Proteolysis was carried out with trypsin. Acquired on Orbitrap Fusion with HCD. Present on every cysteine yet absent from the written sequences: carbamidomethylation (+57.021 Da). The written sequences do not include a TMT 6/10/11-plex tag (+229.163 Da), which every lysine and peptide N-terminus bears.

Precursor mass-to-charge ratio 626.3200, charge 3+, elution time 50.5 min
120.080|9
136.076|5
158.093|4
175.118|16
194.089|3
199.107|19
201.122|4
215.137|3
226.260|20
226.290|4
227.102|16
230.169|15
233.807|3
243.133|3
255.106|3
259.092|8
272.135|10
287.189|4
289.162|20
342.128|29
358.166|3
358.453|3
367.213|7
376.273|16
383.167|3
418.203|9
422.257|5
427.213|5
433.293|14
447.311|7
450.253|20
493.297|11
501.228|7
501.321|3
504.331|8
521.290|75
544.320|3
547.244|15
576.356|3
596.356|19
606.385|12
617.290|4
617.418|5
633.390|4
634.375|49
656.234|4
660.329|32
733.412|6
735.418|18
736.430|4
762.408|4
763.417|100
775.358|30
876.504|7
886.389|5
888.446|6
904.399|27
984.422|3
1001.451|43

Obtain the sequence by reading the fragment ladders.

The neutral mass calculated from the precursor m/z 626.3200 and charge 3+ is 1875.938 Da.

y ladder, read from the C-terminal end, beginning with water plus a proton (19.018):
y1 175.118: +156.100 = R
y2 289.162: +114.044 = N
y3 418.203: +129.041 = E
y4 547.244: +129.041 = E
y5 660.329: +113.085 = L/I
y6 775.358: +115.029 = D
y7 904.399: +129.041 = E
y8 1001.451: +97.052 = P
Spacing between the final y ion and MH+: 875.49 = a gap, not read here

Start at 1.007 (a proton) and follow the b series from the N-terminus:
b1 287.189: +286.182 = G with the terminal +229.16
b2 450.253: +163.064 = Y
b3 521.290: +71.037 = A
b4 634.375: +113.085 = L/I
b5 763.417: +129.042 = E
b6 876.504: +113.087 = L/I

Matched peptide: GYAIELPEDIEENR. Calculated mass: 1875.942 Da. The masses do not tell L from I, so that choice is not read from the ladders.

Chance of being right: 99%
Peak annotations: 136.08 is immonium Y | 158.09 is y1-NH3+ | 175.12 is y1+ | 199.11 is int. PE-CO | 215.14 is int. IE-CO | 227.10 is int. PE | 230.17 is intact tag | 243.13 is int. IE | 259.09 is int. EE | 272.14 is y2-NH3+ | 287.19 is b1+ | 289.16 is y2+ | 342.13 is int. PED | 418.20 is y3+ | 422.26 is a2+ | 450.25 is b2+ | 493.30 is a3+ | 501.23 is y8++ | 521.29 is b3+ | 547.24 is y4+ | 634.38 is b4+ | 660.33 is y5+ | 735.42 is a5+ | 763.42 is b5+ | 775.36 is y6+ | 876.50 is b6+ | 886.39 is y7-H2O+ | 904.40 is y7+ | 984.42 is y8-NH3+ | 1001.45 is y8+